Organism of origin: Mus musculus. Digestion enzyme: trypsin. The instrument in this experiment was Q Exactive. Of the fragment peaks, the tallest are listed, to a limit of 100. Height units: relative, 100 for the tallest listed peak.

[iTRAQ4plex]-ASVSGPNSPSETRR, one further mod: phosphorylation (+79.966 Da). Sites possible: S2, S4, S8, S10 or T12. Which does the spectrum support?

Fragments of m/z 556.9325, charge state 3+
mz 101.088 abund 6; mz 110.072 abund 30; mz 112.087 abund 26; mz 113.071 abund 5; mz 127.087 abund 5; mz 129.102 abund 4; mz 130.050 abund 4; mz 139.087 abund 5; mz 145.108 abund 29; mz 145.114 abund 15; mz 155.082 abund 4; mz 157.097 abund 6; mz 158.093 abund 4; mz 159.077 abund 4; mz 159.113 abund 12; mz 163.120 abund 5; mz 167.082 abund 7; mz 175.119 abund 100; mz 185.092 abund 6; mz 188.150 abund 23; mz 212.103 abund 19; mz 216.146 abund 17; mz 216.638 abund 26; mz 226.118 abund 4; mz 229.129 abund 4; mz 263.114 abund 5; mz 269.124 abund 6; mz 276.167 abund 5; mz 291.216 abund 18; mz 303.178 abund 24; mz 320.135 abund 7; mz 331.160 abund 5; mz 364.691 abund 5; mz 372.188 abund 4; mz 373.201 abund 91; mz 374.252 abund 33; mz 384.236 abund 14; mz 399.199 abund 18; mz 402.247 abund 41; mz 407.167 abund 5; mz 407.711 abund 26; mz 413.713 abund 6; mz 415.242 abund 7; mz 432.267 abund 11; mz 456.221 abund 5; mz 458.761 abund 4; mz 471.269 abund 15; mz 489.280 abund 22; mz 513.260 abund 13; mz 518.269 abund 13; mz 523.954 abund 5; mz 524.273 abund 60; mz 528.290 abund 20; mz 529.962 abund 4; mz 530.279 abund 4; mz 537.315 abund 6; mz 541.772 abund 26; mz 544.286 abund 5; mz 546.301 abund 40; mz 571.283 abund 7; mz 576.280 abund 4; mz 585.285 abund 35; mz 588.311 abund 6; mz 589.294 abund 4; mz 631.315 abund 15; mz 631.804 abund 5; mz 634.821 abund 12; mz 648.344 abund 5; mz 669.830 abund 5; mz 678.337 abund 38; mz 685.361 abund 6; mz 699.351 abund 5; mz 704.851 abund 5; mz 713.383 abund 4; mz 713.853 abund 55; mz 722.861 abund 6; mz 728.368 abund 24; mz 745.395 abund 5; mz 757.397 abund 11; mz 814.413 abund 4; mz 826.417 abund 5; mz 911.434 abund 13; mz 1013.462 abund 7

Supporting ion data: y6++ at 373.201, y5 at 648.344 and y6 at 745.395. Fit: S8, not S10. The site that agrees with b4 at 489.280, b5 at 546.301 and b7 at 757.397 is S8 and not S4. Ion evidence (y3++ at 216.638, y6++ at 373.201 and y3 at 432.267) fits S8, not T12. The modified site is S8, giving [iTRAQ4plex]-ASVSGPNS[Phospho]PSETRR.

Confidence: 99%
Ions assigned: imm. R-NH3 = 112.087; int. GP-CO = 127.087; cleaved tag = 145.108; int. GP = 155.082; int. PS-CO = 157.097; y1-NH3 = 158.093; int. PS-H2O = 167.082; y1 = 175.119; int. PS = 185.092; a1 = 188.150; int. PN = 212.103; b1 = 216.146; y3++ = 216.638; int. GPN = 269.124; b2 = 303.178; int. SVSG = 331.160; y6-NH3++ = 364.691; y6++ = 373.201; a3 = 374.252; b3-H2O = 384.236; b3 = 402.247; y7-H3PO4++ = 407.711; y3-NH3 = 415.242; y3 = 432.267; b4-H2O = 471.269; b4 = 489.280; y9-H3PO4++ = 513.260; prec-H3PO4+++ = 524.273; b5-H2O = 528.290; y10-H3PO4++ = 541.772; y4-NH3 = 544.286; b5 = 546.301; int. PSETR = 571.283; y11-H3PO4++ = 585.285; y5-NH3 = 631.315; y12-H3PO4++ = 634.821; y5 = 648.344; y13-H3PO4++ = 678.337; y6-NH3 = 728.368; y6 = 745.395; b7 = 757.397; y7-H3PO4 = 814.413; b8-H3PO4 = 826.417